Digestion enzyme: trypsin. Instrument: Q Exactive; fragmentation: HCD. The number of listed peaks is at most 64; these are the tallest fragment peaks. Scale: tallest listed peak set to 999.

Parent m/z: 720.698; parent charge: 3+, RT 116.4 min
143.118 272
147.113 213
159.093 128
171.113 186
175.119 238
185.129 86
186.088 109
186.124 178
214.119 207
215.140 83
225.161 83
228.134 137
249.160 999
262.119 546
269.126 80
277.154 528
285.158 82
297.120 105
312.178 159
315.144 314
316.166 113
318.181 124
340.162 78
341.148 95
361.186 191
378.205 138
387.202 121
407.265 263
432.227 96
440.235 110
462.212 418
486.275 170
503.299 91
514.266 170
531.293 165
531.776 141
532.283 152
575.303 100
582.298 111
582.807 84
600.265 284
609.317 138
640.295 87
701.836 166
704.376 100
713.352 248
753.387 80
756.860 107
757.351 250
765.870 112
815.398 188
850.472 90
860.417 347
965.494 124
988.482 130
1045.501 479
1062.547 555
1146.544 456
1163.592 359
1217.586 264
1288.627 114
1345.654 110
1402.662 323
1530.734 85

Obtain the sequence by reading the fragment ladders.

The precursor is at m/z 720.698, its charge is 3+, and its neutral mass is 2159.072 Da.

y series, C-terminal end first, starting from the mass of water plus a proton (19.018):
y1 175.119: +156.101 = R
y2 312.178: +137.059 = H
y3 440.235: +128.057 = Q
y4 600.265: +160.030 = C(+57.02)
y5 713.352: +113.087 = L/I
y6 860.417: +147.065 = F
y7 988.482: +128.065 = Q
y8 1045.501: +57.019 = G
y9 1146.544: +101.043 = T
y10 1217.586: +71.042 = A
y11 1288.627: +71.041 = A
y12 1345.654: +57.027 = G
y13 1402.662: +57.008 = G
y14 1530.734: +128.072 = Q
From the final y ion to the whole peptide (MH+): 629.35 = an open gap

b ladder from the N-terminus, baseline proton = 1.007:
b2 171.113: +170.106 = a gap consistent with A + V, or G + L/I
b3 318.181: +147.068 = F
b4 432.227: +114.046 = N
b5 531.293: +99.066 = V

From b 531.293, y 1530.734 and the neutral mass: 99.06 = V

Putting the steps together: {170.106}FNVVQGGAATGQFLC[Carbamidomethyl]QHR. This is not a full sequence. Any L could be I.

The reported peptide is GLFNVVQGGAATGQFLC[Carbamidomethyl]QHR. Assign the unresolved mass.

Gap 170.106 -> GL (170.106)
The peptide's calculated mass is 2159.069 Da.

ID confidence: high
Labelled peaks:
a2	143.118
b2	171.113
y1	175.119
int(QG)	186.088
int(NV-CO)	186.124
int(NV)	214.119
int(VQ)	228.134
int(FN)	262.119
int(VQG)	285.158
y2	312.178
b3	318.181
int(FNV)	361.186
b4	432.227
y3	440.235
a5	503.299
b5-NH3	514.266
b5	531.293
y4	600.265
y13++	701.836
y5	713.352
y14-H2O++	756.860
y14-NH3++	757.351
y14++	765.870
y15++	815.398
y6	860.417
y7	988.482
y8	1045.501
y9	1146.544
y10	1217.586
y11	1288.627
y12	1345.654
y13	1402.662
y14	1530.734